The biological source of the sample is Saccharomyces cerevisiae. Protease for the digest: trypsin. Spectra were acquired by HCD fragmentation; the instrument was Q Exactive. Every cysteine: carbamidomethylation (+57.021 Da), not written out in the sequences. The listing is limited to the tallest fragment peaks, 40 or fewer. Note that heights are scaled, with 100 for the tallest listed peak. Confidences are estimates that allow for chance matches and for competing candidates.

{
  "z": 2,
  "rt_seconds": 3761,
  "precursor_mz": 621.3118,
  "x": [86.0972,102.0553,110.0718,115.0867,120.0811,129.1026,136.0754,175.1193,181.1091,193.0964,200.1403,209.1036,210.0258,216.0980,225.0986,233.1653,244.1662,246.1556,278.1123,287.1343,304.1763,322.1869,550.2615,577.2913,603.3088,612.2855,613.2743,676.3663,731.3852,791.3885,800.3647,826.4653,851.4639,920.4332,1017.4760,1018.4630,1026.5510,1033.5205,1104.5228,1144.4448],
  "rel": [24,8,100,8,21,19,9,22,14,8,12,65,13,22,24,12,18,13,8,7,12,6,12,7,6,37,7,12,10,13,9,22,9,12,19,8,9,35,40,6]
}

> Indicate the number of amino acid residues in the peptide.
Length: 11 residues.

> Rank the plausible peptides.
HALEN[Deamidated]VTSVDR, firm, 99%

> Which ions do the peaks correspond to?
86.0972 [imm(L/I)] | 102.0553 [imm(E)] | 110.0718 [imm(H)] | 175.1193 [y(1)] | 181.1091 [a(2)] | 209.1036 [b(2)] | 304.1763 [b(3)-H2O] | 322.1869 [b(3)] | 577.2913 [y(5)] | 676.3663 [y(6)] | 791.3885 [y(7)] | 920.4332 [y(8)] | 1033.5205 [y(9)]

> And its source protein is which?
m7GpppN-mRNA hydrolase (DCP2, P53550), residues 7 to 17.